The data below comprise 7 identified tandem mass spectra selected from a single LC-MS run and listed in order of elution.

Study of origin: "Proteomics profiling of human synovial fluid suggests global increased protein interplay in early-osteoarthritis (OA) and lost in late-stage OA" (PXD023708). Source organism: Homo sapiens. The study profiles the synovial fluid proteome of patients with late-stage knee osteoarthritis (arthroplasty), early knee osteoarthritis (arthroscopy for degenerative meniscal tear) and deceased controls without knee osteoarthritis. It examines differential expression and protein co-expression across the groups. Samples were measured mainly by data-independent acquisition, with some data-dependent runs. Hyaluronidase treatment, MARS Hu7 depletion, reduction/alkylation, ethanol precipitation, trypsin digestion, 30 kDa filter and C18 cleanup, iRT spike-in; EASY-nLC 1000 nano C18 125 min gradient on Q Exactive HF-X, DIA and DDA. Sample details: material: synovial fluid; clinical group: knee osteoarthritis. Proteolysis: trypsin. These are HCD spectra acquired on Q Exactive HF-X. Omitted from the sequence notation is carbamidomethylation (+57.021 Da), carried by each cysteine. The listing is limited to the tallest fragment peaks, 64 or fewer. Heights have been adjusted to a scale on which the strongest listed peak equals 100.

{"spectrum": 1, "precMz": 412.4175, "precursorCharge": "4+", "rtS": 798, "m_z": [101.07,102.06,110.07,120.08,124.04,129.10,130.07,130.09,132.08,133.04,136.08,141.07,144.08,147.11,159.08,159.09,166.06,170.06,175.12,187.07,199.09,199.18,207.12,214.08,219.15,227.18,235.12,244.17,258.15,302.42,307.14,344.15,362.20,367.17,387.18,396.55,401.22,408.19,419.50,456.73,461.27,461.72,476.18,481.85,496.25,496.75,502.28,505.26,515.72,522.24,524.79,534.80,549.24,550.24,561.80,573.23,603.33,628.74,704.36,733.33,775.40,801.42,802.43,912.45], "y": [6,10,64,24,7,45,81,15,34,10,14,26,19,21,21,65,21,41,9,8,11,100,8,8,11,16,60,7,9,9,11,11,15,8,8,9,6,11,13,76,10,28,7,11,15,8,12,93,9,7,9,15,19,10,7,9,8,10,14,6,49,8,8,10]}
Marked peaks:
147.11: y(1) +K
307.14: y(2) +C
408.19: y(3) +T
733.33: y(6) +TSH
367.17: y(6)^2
515.72: y(8)^2 +CH
344.15: y(8)^3
573.23: y(9)^2 +D
129.10: y(1)-H2O
130.09: y(1)-NH3
628.74: y(10)-H2O^2
102.06: imm. E
110.07: imm. H
133.04: imm. C(cam)
159.09: imm. W
Rank 1: WWEDCHTSHTCK
Chance of being right: 99%
Error: +0.4 ppm
Organism: Homo sapiens
Observed mass: 1645.641 Da
Probable co-eluting peptide: LLPHANEVSQK (3+), giving b(2) 227.18, y(3) 362.20, y(4) 461.27, y(6) 704.36, y(7) 775.40, y(8) 912.45

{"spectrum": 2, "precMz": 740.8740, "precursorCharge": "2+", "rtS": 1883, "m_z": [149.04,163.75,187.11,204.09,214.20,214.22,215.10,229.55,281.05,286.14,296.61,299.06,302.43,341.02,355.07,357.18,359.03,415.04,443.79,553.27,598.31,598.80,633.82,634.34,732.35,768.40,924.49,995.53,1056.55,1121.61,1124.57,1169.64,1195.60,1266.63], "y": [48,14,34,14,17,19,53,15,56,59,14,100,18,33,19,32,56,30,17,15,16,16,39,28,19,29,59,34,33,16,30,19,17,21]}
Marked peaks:
553.27: y(5)
768.40: y(7) +SK
924.49: y(9) +GV
995.53: y(10) +A
1124.57: y(11) +E
1195.60: y(12) +A
598.31: y(12)^2
1266.63: y(13) +A
633.82: y(13)^2
215.10: b(2) +DV
286.14: b(3) +A
357.18: b(4) +A
187.11: a(2)
732.35: prec-NH3^2
598.80: y(12)^2 isotope
Rank 1: DVAAEAGVSKYTGGR
Chance of being right: 99%
Error: +1.1 ppm
Organism: Homo sapiens
Observed mass: 1479.733 Da

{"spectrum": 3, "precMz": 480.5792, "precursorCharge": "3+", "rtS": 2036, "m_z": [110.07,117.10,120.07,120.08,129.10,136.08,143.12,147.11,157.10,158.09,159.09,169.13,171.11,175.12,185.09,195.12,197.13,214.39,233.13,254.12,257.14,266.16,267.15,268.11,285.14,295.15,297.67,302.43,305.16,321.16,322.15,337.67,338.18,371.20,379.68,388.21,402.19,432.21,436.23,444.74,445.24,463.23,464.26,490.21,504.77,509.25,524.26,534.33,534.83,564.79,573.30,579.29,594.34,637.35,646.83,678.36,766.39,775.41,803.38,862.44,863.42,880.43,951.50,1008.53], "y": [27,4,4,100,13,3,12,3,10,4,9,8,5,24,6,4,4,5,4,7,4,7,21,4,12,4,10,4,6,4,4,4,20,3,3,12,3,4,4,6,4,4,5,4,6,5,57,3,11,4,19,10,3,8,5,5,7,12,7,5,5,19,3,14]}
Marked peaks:
175.12: y(1) +R
338.18: y(2) +Y
524.26: y(3) +W
637.35: y(4) +I
766.39: y(5) +E
880.43: y(6) +N
1008.53: y(7) +K
504.77: y(7)^2
573.30: y(8)^2 +H
646.83: y(9)^2 +F
295.15: b(2) +FF
432.21: b(3) +H
337.67: b(5)^2 +KN
803.38: b(6) +E
402.19: b(6)^2
158.09: y(1)-NH3
321.16: y(2)-NH3
254.12: y(3)-NH3^2
863.42: y(6)-NH3
564.79: y(8)-NH3^2
267.15: a(2)
257.14: internal FH-CO
266.16: internal HK
285.14: internal FH
509.25: internal HKNE
110.07: imm. H
120.08: imm. F
136.08: imm. Y
159.09: imm. W
Rank 1: FFHKNEIWYR
Chance of being right: 99%
Error: +0.8 ppm
Organism: Homo sapiens
Observed mass: 1438.716 Da

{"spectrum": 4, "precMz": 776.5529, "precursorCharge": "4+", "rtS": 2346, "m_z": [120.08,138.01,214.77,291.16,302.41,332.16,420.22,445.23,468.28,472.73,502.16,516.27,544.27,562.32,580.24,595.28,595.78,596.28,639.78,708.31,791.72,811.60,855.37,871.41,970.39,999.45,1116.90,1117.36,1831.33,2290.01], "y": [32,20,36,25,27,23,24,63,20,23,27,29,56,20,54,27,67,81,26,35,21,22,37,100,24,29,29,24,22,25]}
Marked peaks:
420.22: y(4)
580.24: y(5) +C
708.31: y(6) +Q
855.37: y(7) +F
970.39: y(8) +D
1116.90: y(19)^2
544.27: b(4)
871.41: b(7) +PTE
516.27: a(4)
502.16: internal PCED
120.08: imm. F
Rank 1: RQCVPTEPCEDAEDDCGNDFQCSTGR
Chance of being right: 90%
Error: +0.5 ppm
Organism: Homo sapiens
Observed mass: 3102.182 Da

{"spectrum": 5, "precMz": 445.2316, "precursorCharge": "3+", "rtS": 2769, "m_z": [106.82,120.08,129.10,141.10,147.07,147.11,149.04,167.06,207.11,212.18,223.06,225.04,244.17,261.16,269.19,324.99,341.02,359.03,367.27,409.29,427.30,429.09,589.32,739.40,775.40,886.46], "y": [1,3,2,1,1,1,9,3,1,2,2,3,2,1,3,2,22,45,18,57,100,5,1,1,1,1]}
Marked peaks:
147.11: y(1) +K
739.40: y(6)
886.46: y(7) +F
129.10: y(1)-H2O
120.08: imm. F
Rank 1: VNSFFSTFKEK
Chance of being right: 90%
Error: +1.2 ppm
Organism: Homo sapiens
Observed mass: 1332.673 Da

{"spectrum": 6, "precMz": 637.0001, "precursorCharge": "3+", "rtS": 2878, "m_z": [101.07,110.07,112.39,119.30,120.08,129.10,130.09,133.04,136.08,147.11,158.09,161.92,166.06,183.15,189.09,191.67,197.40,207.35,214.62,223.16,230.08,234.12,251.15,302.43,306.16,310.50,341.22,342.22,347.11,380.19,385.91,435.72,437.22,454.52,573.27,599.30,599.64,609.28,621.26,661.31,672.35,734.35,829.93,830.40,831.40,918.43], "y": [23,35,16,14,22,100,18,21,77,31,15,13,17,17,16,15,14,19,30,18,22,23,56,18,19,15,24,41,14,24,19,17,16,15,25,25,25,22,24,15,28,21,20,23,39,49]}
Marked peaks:
306.16: y(2) +MR
621.26: y(5) +GEE
734.35: y(6) +L
831.40: y(7) +P
918.43: y(8) +S
829.93: y(14)^2
251.15: b(2) +LH
380.19: b(3) +E
158.09: y(1)-NH3
223.16: a(2)
101.07: imm. Q
110.07: imm. H
Rank 1: LHELQEKLSPLGEEMR
Chance of being right: 90%
Error: +0.5 ppm
Organism: Homo sapiens
Observed mass: 1907.978 Da

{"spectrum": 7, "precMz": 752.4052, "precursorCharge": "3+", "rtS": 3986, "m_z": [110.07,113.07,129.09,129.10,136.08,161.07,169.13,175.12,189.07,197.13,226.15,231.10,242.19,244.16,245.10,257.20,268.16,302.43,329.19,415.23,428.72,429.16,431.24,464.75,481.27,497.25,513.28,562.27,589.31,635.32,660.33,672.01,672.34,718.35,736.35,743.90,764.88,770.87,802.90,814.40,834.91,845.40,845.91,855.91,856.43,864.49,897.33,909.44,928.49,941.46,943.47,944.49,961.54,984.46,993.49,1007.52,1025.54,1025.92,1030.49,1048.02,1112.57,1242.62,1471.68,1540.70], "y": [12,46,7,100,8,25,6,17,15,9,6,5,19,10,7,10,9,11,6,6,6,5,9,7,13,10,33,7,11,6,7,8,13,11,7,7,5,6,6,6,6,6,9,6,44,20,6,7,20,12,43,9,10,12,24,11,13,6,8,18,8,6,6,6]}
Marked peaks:
175.12: y(1) +R
856.43: y(7)
428.72: y(7)^2
993.49: y(8) +H
497.25: y(8)^2
635.32: y(10)^2 +YI
1471.68: y(12) +SD
736.35: y(12)^2
845.40: y(14)^2 +AF
943.47: y(16)^2 +PV
1007.52: y(17)^2 +K
672.01: y(17)^3
242.19: b(2) +LK
268.16: internal PVA
415.23: internal PVAF
110.07: imm. H
136.08: imm. Y
Rank 1: LKKPVAFSDYIHPVCLPDR
Chance of being right: 90%
Error: +0.2 ppm
Organism: Homo sapiens
Observed mass: 2254.194 Da
Probable co-eluting peptide: GMADQDGLKPTIDKPSEDSPPLEM[Oxidation]LGPR (4+), giving b(2) 189.07, y(3) 329.19, y(5) 589.31, y(6) 718.35, y(8) 928.49, y(9) 1025.54, y(10) 1112.57